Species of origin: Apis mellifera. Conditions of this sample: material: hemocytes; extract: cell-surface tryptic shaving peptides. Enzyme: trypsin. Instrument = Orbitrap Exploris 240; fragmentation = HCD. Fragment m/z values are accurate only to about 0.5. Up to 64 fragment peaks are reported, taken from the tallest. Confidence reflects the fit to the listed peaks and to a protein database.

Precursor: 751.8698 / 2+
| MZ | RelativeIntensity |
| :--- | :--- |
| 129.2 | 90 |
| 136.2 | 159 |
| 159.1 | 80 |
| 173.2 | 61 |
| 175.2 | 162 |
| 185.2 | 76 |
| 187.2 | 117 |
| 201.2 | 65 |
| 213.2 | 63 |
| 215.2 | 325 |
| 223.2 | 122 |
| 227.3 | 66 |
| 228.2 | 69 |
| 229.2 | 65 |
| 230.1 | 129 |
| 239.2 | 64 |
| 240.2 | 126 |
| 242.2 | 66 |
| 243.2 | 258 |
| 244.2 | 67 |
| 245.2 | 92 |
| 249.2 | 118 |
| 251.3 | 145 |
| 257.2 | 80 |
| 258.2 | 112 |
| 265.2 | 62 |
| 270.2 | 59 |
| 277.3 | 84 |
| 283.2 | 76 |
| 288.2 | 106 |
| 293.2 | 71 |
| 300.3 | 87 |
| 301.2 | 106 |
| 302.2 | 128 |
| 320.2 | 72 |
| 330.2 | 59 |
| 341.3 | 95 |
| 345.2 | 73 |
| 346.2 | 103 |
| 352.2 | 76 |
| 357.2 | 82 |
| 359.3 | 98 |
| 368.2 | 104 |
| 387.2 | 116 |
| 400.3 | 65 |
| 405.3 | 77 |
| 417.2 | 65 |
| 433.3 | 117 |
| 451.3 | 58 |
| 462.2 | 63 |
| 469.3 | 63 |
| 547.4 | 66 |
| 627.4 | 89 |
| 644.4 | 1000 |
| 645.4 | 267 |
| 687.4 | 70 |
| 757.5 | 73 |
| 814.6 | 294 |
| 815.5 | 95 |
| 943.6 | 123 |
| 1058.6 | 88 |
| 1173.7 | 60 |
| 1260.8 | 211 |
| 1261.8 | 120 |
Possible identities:
1) LESDDEGIPSTAIR: firm
Modifications: none
Molecular formula: C62H103N17O26
Calculated monoisotopic mass: 1501.7260 Da
Protein's organism: Apis mellifera
Measured neutral mass: 1501.725 Da
Fragment assignments:
175.2: y1+
288.2: y2+
359.3: y3+
547.4: y5+
644.4: y6+
757.5: y7+
814.6: y8+
943.6: y9+
1058.6: y10+
1173.7: y11+
1260.8: y12+
243.2: b2+
330.2: b3+
270.2: y2-H2O+
341.3: y3-H2O+
627.4: y6-NH3+
215.2: a2+
302.2: a3+
417.2: a4+
645.4: y6+ M+1
815.5: y8+ M+1
1261.8: y12+ M+1